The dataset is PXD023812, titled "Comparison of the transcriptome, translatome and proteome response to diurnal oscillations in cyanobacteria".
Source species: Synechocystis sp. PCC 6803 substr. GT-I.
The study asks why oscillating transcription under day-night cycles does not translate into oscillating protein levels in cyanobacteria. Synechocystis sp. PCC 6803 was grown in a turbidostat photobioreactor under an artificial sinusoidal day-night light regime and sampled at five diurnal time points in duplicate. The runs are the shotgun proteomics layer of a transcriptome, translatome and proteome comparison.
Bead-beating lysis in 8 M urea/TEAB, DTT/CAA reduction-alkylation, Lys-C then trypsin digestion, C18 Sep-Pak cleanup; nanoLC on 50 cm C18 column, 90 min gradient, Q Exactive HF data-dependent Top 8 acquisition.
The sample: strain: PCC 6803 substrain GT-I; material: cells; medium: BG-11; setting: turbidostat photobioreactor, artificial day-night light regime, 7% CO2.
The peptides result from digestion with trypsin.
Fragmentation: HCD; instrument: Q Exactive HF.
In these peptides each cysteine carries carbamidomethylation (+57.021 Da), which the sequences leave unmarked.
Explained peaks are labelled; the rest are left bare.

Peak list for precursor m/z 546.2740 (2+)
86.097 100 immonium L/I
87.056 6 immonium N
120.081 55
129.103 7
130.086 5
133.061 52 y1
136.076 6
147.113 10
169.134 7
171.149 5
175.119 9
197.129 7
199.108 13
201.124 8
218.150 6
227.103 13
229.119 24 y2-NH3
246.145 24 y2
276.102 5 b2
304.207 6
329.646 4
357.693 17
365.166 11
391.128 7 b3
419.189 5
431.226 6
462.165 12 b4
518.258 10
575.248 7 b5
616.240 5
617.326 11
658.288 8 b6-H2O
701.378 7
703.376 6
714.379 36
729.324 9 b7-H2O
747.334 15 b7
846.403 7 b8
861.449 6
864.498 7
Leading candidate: M(+15.99)QDAITAVIN (confidence 99%)
Elemental formula: C45H78N12O17S
Theoretical neutral mass: 1090.5329 Da
Error: +0.5 ppm
Matched intensity: 49%
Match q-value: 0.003
Residues the ladder does not order: M1-Q2, T6-A7